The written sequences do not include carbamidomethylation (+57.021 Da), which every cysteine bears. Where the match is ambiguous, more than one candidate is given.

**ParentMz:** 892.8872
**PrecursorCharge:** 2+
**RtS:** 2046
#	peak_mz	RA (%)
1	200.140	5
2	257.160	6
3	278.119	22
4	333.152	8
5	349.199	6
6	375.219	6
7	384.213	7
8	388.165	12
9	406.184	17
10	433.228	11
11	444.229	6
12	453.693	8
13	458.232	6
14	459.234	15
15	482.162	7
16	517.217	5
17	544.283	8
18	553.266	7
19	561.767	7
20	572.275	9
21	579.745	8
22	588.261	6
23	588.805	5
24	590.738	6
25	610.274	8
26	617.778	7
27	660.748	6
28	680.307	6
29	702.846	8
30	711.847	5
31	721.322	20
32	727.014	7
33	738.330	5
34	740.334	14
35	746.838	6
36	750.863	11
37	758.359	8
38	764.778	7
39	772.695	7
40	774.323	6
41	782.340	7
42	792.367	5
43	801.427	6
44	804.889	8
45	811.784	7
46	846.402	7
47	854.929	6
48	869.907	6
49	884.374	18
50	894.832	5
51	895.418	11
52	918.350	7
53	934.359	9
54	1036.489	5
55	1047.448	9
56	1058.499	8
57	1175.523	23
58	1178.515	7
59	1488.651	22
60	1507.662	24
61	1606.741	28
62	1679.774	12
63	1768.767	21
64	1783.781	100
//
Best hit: KEAENSDCLQGFQVC
Confidence: high, 99%
Mods: only the fixed ones
Theoretical neutral mass: 1783.7505 Da
Precursor error: +5.2 ppm
Intensity explained: 29%
Termini: one end was not made by the enzyme
Order taken from the database: K1-E4, S6-D7, G11-F12
Interpreted peaks: 1606.741 = b14, 1507.662 = b13, 1175.523 = b10, 278.119 = y2, 884.374 = parent-NH3 2+, 406.184 = y3, 1047.448 = b9, 572.275 = b5, 934.359 = b8, 579.745 = b10-NH3 2+, 610.274 = y5, 774.323 = b7, 588.261 = b10 2+, 458.232 = b4, 738.330 = y6

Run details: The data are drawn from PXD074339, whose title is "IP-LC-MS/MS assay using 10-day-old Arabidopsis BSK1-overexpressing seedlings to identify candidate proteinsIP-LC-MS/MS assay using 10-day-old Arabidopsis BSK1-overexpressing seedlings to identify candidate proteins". Taxonomy: Arabidopsis thaliana. Sample conditions: material: seedlings; time: 10 days; extract: anti-GFP immunoprecipitation. Digestion: trypsin. Data were collected with CID fragmentation on timsTOF Pro.